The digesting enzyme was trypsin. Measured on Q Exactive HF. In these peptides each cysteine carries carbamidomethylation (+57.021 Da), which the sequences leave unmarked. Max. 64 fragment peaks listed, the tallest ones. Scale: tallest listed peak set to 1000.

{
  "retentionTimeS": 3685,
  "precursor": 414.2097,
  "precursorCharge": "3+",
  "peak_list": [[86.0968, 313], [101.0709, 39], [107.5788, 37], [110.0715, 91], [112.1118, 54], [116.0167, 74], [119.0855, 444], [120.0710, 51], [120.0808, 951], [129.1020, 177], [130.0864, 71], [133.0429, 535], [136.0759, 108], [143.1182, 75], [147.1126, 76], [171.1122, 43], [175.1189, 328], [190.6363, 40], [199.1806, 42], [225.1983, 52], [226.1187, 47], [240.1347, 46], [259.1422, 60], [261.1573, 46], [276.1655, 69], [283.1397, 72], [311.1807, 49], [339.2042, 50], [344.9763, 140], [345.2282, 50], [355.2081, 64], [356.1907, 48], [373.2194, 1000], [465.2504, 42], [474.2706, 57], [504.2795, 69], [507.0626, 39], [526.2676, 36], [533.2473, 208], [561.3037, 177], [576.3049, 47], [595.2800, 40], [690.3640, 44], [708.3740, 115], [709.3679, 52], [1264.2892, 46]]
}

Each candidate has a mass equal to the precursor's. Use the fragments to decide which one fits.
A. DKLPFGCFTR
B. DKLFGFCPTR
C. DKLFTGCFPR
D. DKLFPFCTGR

B

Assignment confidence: 99%
Peak assignments:
m/z 86.0968: imm. L/I
m/z 120.0808: imm. F
m/z 133.0429: imm. C(cam)
m/z 175.1189: y1
m/z 226.1187: b2-H2O
m/z 259.1422: y2-NH3
m/z 261.1573: LF internal
m/z 276.1655: y2
m/z 339.2042: b3-H2O
m/z 355.2081: y3-H2O
m/z 356.1907: y3-NH3
m/z 373.2194: y3
m/z 465.2504: LFGF internal
m/z 504.2795: b4
m/z 533.2473: y4
m/z 561.3037: b5
m/z 690.3640: b6-H2O
m/z 708.3740: b6